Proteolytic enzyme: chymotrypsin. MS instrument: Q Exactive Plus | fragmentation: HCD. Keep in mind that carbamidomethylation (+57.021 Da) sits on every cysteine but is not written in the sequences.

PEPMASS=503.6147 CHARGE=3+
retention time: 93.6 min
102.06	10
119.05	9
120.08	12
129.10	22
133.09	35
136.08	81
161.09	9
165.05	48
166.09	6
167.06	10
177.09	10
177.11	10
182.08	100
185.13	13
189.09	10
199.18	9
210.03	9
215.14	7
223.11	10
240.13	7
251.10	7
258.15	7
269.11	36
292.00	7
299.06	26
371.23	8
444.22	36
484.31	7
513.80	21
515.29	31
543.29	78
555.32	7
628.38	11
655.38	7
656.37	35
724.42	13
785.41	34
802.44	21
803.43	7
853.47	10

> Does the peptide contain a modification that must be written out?
No.

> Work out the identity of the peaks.
y1 +Y at 182.08; y2 +S at 269.11; y6 at 724.42; y7 +E at 853.47; b4 at 444.22; b5 +V at 543.29; b6 +I at 656.37; b7 +E at 785.41; b9++ +KL at 513.80; y2-H2O at 251.10; b12-H2O++ at 655.38; a5 at 515.29; a6 at 628.38; int(TS-CO) at 161.09; int(TS) at 189.09; int(LT) at 215.14; int(EK-H2O) at 240.13; int(EK) at 258.15; int(IEK) at 371.23; int(IEKL) at 484.31; imm. E at 102.06; imm. Y at 136.08

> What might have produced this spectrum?
RETGVIEKLLTSY
Probability correct: 99%
Other contenders: n/a

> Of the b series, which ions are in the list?
b4, b5, b6, b7 and b9.

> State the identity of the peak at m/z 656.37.
The signal at m/z 656.37 corresponds to b6, namely the first 6 residues (RETGVI), charge 1+.

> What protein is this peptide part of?
Cold shock domain-containing protein E1 (CSDE1, O75534), residues 25 to 37.